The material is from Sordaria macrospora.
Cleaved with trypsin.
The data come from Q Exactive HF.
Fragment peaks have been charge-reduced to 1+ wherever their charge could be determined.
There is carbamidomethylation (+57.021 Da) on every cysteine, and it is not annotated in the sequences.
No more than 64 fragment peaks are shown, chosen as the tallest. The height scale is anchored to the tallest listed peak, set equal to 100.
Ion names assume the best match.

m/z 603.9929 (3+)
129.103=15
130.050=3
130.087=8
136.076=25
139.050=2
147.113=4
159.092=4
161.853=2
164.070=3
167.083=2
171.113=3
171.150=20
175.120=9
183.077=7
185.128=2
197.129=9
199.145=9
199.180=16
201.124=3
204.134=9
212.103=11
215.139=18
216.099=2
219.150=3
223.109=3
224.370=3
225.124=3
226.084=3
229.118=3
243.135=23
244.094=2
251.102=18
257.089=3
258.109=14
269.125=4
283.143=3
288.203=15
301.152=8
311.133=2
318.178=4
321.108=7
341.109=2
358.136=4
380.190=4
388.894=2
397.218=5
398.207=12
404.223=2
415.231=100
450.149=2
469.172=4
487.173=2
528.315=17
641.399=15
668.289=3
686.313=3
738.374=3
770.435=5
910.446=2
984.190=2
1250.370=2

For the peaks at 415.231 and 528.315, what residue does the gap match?
Observed 113.084, residue mass 113.084, matched to leucine or isoleucine (L/I).

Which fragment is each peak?
mz,ion
147.113,y1 +K
204.134,y2 +G
318.178,y3 +N
415.231,y4 +P
528.315,y5 +I
641.399,y6 +I
770.435,y7 +E
199.145,b2 +VV
129.103,y1-H2O
130.087,y1-NH3
301.152,y3-NH3
397.218,y4-H2O
398.207,y4-NH3
668.289,b6-NH3
171.150,a2
201.124,internal VE-CO
212.103,internal PN
215.139,internal EL-CO
216.099,internal EN-CO
225.124,internal EL-H2O
226.084,internal EN-H2O
229.118,internal VE
243.135,internal EL
244.094,internal EN
269.125,internal PNG
358.136,internal ENN

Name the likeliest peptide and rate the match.
VVENNELELEIIPNGK
Estimated confidence: very high, 99%

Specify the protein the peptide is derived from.
UTP--glucose-1-phosphate uridylyltransferase (SMACR_04810, A0A8S8ZWD4), residues 351 to 366.